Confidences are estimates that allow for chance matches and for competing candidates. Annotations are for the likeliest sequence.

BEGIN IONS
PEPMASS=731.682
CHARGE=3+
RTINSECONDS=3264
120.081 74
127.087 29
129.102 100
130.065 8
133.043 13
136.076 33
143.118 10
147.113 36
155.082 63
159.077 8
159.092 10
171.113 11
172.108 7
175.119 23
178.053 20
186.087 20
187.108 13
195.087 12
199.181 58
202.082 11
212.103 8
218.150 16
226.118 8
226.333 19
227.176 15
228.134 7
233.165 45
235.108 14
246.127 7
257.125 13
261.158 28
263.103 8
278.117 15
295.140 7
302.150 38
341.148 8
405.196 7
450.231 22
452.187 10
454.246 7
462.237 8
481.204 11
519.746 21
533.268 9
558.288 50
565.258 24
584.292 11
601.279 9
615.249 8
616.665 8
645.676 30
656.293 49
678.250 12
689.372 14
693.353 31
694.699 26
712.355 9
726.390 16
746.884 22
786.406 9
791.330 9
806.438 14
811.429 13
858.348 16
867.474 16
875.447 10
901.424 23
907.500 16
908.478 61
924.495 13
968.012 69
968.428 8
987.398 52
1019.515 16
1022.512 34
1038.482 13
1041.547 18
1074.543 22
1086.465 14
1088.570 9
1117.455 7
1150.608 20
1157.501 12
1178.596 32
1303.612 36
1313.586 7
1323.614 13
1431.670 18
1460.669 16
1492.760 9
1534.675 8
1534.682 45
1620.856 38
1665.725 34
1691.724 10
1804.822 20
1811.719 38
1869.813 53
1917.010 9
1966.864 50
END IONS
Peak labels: 147.113 = y1 | 584.292 = y4 | 712.355 = y5 | 811.429 = y6 | 908.478 = y7 | 452.187 = b4 | 615.249 = b5 | 858.348 = b7 | 987.398 = b8 | 1086.465 = b9 | 1157.501 = b10 | 129.102 = y1-H2O | 1019.515 = y8-NH3 | 159.077 = a2 | 136.076 = imm(Y) | 159.092 = imm(W)
Best candidate: DAQHYGWEVAQPVQHNWK, 90%
Chemical formula: C100H137N29O28
Intensity explained: 19%
Bond coverage: 11 of 17
Source protein: Thioredoxin reductase 2, mitochondrial (Txnrd2, Q9Z0J5)
Protein's organism: Rattus norvegicus
Precursor neutral mass: 2192.024 Da
Further peaks fit a co-eluting peptide: DFYHDLDPNEAK (2+), giving 218.150 = y2 | 263.103 = b2 | 558.288 = y5 | 678.250 = b5 | 901.424 = y8 | 1038.482 = y9 | 1117.455 = b9

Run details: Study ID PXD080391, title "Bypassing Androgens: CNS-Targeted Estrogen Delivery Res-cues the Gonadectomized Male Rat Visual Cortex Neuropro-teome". Species: Rattus norvegicus. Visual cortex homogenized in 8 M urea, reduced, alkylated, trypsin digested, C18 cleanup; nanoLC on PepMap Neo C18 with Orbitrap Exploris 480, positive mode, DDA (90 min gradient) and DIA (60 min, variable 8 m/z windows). Experimental condition: strain: Brown Norway; material: visual cortex; treatment: orchiectomy. Digestion enzyme: trypsin. The measurements were made on Orbitrap Exploris 480.